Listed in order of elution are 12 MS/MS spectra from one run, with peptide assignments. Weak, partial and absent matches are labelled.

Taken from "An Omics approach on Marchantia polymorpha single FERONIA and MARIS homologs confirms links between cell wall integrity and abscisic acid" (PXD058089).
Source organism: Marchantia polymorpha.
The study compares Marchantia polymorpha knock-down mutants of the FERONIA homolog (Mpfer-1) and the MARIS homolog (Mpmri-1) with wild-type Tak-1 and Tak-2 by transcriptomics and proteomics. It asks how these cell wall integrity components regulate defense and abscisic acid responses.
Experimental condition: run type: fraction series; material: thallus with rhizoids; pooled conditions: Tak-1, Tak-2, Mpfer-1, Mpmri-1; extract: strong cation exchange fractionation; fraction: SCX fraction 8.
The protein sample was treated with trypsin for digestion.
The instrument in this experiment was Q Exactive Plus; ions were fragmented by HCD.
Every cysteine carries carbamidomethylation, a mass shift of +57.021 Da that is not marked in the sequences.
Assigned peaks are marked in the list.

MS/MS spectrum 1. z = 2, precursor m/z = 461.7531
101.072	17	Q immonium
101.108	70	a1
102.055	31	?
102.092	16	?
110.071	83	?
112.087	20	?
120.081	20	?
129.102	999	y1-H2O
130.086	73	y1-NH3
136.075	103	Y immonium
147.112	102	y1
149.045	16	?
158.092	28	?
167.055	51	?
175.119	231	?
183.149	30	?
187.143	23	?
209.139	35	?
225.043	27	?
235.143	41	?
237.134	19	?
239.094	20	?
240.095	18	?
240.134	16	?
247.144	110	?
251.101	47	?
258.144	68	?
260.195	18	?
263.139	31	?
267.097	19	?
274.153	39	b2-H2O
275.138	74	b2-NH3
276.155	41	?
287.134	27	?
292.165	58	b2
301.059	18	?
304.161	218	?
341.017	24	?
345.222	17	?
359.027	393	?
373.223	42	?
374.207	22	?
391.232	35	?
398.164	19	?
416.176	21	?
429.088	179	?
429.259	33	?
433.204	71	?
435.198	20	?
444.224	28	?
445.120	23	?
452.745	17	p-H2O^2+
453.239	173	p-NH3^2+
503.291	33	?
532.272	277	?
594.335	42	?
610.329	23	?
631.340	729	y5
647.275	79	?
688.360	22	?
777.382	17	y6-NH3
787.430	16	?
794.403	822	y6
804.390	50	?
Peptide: KYQQLDK (tentative, 50%); else something else (tentative, 50%)

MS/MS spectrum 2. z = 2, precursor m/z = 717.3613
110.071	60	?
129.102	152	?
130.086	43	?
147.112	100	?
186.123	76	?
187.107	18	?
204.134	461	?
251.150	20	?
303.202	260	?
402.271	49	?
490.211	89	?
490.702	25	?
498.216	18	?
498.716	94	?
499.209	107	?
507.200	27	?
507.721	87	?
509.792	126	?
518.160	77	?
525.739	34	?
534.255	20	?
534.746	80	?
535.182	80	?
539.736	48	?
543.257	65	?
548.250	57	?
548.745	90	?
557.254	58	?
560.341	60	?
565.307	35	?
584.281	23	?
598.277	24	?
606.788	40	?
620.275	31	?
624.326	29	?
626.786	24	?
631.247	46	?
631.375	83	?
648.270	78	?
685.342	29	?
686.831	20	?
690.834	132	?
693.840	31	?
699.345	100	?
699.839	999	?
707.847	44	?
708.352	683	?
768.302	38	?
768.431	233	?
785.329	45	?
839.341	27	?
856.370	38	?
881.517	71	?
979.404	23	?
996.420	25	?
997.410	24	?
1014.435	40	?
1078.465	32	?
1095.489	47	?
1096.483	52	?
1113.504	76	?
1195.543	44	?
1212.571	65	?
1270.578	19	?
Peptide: unassigned

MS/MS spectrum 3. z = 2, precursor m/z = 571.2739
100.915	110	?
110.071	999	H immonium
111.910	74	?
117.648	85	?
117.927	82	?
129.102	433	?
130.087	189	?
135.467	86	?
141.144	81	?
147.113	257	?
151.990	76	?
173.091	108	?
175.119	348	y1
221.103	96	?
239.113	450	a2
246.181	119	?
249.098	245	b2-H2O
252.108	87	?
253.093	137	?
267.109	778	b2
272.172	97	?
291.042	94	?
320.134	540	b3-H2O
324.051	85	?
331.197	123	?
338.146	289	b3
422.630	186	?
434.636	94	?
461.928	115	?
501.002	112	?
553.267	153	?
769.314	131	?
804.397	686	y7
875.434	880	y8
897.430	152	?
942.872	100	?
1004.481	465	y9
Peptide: HEAPQAAFDR (leaning, 75%); else something else (doubtful, 25%)

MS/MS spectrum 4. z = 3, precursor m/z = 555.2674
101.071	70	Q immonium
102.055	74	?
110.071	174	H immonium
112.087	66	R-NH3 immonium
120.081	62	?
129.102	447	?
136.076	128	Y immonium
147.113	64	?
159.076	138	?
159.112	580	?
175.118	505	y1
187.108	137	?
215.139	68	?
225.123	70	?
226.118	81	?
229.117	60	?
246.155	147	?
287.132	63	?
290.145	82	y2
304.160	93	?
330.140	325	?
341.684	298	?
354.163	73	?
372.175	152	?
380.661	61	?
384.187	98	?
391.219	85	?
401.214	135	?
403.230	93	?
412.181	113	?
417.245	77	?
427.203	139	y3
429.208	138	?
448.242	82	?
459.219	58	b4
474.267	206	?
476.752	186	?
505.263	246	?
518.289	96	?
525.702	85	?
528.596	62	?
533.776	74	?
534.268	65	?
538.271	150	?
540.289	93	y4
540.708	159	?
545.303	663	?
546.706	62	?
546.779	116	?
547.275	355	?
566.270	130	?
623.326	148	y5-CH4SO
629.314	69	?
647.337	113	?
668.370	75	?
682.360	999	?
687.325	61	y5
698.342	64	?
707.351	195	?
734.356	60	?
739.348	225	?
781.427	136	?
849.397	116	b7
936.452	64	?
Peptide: SDKQYNLQM(ox)LHDR (fairly confident, 90%)
Probably co-isolated: SVERPVM(ox)SDETIER, charge 3, m/z 555.27; its peaks: 187.108 b2, 304.160 y2, 417.245 y3, 518.289 y4, 647.337 y5, 668.370 b6

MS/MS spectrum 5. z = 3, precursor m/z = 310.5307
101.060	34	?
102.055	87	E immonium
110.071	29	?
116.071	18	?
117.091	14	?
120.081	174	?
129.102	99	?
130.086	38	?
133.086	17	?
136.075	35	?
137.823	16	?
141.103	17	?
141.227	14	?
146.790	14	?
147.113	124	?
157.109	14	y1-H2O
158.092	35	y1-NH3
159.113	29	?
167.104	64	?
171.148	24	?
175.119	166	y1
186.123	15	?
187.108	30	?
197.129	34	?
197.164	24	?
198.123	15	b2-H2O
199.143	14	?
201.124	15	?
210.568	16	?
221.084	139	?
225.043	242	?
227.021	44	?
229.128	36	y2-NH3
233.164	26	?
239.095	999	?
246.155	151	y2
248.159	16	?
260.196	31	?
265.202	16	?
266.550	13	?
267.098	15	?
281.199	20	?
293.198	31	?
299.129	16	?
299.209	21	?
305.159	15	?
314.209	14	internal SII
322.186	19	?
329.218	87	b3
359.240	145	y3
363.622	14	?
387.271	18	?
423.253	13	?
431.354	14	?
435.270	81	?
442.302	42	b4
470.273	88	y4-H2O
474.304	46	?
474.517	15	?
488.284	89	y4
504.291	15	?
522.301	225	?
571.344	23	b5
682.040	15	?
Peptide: KSIIELAR (fairly confident, 95%)

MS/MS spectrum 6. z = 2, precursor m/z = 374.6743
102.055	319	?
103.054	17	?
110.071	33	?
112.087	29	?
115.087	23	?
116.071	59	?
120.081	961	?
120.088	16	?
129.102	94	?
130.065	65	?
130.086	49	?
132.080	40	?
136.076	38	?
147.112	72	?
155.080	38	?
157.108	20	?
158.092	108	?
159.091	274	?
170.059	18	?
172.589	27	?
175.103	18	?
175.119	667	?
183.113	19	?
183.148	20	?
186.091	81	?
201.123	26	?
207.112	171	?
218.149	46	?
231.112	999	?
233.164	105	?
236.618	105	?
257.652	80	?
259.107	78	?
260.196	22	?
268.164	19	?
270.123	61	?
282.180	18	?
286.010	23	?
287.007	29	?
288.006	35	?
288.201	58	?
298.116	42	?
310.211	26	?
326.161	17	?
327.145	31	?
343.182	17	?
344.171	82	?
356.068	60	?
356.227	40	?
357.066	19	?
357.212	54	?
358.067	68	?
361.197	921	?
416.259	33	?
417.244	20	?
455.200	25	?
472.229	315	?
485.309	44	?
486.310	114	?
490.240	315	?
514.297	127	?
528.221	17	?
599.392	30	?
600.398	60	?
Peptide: none found

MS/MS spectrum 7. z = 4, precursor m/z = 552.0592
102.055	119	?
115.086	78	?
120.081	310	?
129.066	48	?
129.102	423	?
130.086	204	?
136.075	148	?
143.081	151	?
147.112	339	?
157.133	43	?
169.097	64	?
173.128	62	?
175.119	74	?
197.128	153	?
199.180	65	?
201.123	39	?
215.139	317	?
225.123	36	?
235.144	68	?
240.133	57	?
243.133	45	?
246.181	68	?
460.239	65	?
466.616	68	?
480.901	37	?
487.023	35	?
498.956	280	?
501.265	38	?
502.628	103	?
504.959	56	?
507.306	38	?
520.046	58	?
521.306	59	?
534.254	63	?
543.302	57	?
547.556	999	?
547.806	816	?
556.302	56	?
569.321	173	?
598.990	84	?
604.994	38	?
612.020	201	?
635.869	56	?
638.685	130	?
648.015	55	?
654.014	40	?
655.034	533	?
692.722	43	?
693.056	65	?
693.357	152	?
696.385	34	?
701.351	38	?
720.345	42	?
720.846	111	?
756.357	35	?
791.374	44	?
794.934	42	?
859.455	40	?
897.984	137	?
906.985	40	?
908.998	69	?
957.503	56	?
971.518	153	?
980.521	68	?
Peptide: not identified

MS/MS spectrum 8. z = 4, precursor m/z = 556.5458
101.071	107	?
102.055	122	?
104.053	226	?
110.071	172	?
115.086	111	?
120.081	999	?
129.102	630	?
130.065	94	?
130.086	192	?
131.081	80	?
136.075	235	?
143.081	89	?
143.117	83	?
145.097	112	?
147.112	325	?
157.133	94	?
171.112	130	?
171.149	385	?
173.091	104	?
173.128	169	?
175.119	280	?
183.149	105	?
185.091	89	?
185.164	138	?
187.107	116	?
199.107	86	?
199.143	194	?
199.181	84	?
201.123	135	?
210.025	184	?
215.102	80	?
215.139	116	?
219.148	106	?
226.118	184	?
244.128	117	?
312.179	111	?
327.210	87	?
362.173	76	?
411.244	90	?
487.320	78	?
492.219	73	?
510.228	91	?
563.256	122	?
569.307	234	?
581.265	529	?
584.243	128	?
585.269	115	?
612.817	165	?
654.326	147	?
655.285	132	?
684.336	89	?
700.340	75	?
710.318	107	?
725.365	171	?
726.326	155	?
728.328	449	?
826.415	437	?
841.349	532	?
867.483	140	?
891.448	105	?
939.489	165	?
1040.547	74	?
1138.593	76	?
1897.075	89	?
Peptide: unidentified
A peptide near this m/z would explain some peaks: HEAATAFVDAANCYK, charge 3, m/z 556.59; its peaks: 147.112 y1, 510.228 b5, 581.265 b6, 655.285 y5, 726.326 y6, 841.349 y7

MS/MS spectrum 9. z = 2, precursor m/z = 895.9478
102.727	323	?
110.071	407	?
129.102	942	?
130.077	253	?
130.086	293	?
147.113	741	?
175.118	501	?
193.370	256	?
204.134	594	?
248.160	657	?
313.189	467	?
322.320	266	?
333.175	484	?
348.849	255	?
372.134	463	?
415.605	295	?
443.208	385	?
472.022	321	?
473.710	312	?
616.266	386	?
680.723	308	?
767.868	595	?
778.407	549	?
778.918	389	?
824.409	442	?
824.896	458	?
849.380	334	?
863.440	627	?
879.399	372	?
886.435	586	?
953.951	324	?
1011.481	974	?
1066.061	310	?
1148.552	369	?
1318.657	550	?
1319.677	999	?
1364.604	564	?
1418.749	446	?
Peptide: no reliable match

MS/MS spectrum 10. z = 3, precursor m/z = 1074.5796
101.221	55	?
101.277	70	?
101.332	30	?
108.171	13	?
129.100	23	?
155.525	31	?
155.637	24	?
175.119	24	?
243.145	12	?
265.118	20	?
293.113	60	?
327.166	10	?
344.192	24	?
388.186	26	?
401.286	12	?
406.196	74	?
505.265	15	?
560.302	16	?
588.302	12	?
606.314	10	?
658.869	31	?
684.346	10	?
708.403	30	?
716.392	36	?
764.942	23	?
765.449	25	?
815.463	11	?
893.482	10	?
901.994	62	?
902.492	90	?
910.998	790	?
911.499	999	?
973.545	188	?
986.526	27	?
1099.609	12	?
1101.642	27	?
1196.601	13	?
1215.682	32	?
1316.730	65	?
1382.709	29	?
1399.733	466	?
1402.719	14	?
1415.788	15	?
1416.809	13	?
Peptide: unidentified

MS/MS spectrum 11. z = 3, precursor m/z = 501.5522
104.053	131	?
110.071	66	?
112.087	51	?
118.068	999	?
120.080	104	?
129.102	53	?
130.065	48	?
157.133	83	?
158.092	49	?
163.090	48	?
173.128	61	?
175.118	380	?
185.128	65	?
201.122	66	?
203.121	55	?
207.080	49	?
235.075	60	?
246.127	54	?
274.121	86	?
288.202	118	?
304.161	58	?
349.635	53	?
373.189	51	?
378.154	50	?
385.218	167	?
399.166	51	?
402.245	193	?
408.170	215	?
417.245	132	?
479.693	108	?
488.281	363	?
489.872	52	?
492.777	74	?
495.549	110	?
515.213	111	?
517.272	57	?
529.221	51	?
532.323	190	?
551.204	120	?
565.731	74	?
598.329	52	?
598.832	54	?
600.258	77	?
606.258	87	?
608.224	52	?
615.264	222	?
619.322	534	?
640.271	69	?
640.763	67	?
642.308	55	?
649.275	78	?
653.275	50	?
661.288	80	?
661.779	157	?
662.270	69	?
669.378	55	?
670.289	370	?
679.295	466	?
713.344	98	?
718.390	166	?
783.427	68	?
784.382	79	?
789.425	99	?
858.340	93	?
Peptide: unidentified

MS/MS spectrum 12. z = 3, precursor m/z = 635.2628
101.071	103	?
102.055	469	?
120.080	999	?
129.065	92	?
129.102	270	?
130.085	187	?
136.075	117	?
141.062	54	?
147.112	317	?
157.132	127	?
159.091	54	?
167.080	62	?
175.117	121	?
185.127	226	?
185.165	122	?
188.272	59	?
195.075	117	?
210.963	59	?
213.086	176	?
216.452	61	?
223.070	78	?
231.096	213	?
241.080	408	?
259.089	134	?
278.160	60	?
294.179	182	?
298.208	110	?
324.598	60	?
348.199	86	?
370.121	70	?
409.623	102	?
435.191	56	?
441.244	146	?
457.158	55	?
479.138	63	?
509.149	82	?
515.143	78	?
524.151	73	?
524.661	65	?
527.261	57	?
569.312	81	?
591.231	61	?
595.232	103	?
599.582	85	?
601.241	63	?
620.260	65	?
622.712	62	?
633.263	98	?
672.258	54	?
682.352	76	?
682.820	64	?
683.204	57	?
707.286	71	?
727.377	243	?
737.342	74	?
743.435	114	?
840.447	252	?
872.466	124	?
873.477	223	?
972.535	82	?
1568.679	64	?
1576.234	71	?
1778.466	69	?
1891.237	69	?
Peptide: not identified